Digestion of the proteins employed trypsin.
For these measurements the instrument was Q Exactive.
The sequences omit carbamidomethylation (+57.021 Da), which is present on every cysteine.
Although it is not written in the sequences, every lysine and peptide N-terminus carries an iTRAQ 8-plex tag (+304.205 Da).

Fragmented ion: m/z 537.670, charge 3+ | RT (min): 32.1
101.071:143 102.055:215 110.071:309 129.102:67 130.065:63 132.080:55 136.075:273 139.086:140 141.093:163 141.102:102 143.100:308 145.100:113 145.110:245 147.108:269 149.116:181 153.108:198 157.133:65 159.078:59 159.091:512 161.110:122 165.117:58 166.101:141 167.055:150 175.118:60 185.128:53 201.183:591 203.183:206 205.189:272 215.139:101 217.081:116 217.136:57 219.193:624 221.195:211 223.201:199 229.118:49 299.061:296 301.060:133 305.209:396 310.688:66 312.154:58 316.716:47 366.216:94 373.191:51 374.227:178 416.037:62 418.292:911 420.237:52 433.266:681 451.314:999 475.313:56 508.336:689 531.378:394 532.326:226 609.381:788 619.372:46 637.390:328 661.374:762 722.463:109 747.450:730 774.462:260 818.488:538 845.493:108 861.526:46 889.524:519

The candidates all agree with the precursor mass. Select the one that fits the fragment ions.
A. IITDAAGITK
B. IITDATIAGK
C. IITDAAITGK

Option C, IITDAAITGK. Matched ions (b and y): 7 for A, 6 for B and 9 for C.

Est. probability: 99%
Matched peaks: {"intact tag": 305.21, "b1+": 418.29, "y1+": 451.31, "y2+": 508.34, "b2+": 531.38, "y3+": 609.38, "y4+": 722.46, "b4+": 747.45, "b5+": 818.49, "a6+": 861.53, "b6+": 889.52}